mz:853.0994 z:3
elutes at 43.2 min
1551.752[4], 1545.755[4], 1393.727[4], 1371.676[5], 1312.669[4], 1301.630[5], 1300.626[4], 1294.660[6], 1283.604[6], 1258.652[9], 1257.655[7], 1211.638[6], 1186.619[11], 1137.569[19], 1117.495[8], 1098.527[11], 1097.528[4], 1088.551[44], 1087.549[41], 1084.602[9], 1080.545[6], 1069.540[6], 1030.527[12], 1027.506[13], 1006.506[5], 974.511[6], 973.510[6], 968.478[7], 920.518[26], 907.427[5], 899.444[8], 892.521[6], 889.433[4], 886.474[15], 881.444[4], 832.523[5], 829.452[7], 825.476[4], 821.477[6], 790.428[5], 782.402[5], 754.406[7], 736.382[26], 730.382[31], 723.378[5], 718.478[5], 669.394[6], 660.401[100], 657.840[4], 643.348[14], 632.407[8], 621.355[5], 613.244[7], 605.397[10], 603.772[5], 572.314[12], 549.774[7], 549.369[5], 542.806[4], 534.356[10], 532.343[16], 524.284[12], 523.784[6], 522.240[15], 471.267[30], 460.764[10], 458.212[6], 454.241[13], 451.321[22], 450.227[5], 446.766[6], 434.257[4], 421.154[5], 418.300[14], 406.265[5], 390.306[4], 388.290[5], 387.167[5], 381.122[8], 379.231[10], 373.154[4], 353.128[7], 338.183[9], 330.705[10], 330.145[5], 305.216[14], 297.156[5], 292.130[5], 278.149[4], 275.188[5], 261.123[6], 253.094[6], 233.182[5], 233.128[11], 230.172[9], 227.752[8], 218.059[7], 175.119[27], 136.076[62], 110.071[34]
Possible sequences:
1. [+304.2071]-LNQPYC[+57.0215]GYAVGGSGVSATPAQR (0.99)
PTMs: a TMTpro tag on the N-terminus and carbamidomethylation on C6
Molecular formula: C104[13C]7H174N30[15N]2O35S
Precursor mass error: +1.9 ppm
Share of listed intensity explained: 59%
Protein match: NLR family member X1 (NLRX1, Q86UT6)
Position in protein: 326-347
Taxon: Homo sapiens
Ions assigned: b3 660.401; immonium Y 136.076; y12 isotope 1088.551; y12 1087.549; y7 730.382; y4 471.267; y1 175.119; b5 920.518; b7 1137.569; b2 532.343; y9 886.474; y6 643.348; b1 418.300; intact tag 305.216; y4-NH3 454.241; y11 1030.527; y5 572.314; y13 1186.619; PY-CO internal 233.128; y14 isotope 1258.652; YC[+57.0215]G internal 381.122; a3 632.407; y8 829.452; C[+57.0215]G internal 218.059; y14 1257.655; b8-NH3 1283.604; b6 1080.545; y10 isotope 974.511; y10 973.510; PY internal 261.123; a5 892.521; y12-H2O 1069.540; GYA internal 292.130; PYC[+57.0215] internal 421.154; b9 1371.676; PAQ internal 297.156; b8 isotope 1301.630; a1 390.306; b8 1300.626; y5-NH3++ 278.149

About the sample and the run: The specimen is from Homo sapiens. Sample details: material: cells. Protein cleavage by trypsin. Note that fragmentation was by HCD.